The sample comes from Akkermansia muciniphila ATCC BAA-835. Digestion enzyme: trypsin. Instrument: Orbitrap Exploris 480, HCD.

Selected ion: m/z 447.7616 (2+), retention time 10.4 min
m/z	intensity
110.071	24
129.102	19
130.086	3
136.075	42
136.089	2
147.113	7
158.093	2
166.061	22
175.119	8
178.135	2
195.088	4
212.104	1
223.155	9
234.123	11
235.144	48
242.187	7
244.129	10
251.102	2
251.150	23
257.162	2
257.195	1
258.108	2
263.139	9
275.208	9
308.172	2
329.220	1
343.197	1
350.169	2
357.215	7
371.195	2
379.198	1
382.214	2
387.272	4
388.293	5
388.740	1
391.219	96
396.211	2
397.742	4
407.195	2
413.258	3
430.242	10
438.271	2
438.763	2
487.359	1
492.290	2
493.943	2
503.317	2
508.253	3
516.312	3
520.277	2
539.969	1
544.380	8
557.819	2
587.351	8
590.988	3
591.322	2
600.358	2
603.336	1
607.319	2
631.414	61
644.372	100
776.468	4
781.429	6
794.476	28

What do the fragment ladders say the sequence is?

Precursor neutral mass is 893.509 Da (m/z 447.7616, charge state 2+).

Beginning at water plus a proton (19.018), read the y ions from the C-terminus:
y1 175.119: +156.101 = R
y3 387.272: +212.153 = tentatively L/I + V, order unknown
y4 516.312: +129.040 = E
y5 587.351: +71.039 = A
y6 644.372: +57.021 = G
y7 781.429: +137.057 = H
Last y ion to whole peptide (MH+): 113.09 = L/I

Starting from a proton (1.007), the b series reads from the N-terminus:
b2 251.150: +250.143 = tentatively H + L/I, order unknown
b3 308.172: +57.022 = G
b5 508.253: +200.081 = tentatively A + E, or C + P, order unknown
Delta mass, final b ion to full peptide (MH+ minus water): 368.25 = a gap of unknown composition

Reading, N- to C-terminus: LHGAE[212.153 Da]R (unresolved stretches are given as masses). L is written for L/I.

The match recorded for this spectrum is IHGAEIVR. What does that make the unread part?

- IV: calculated 212.152, observed 212.153
Whole peptide: calculated 893.508 Da, measured 893.509.

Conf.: 99%
Annotated peaks: [(110.071, "imm(H)"), (158.093, "y1-17"), (175.119, "y1"), (195.088, "int. HG"), (223.155, "a2"), (251.150, "b2"), (257.162, "y2-17"), (258.108, "int. GAE"), (308.172, "b3"), (371.195, "int. GAEI"), (382.214, "y7-18^2"), (387.272, "y3"), (391.219, "y7^2"), (508.253, "b5"), (516.312, "y4"), (587.351, "y5"), (644.372, "y6"), (781.429, "y7")]
Probably mixed in: VYSGVLKK, 2+, precursor 447.28. Ions: y1 147.113, b2 263.139, y2 275.208, b3 350.169, y3 388.293, b4 407.195, y4 487.359, y5 544.380, y6 631.414, y7 794.476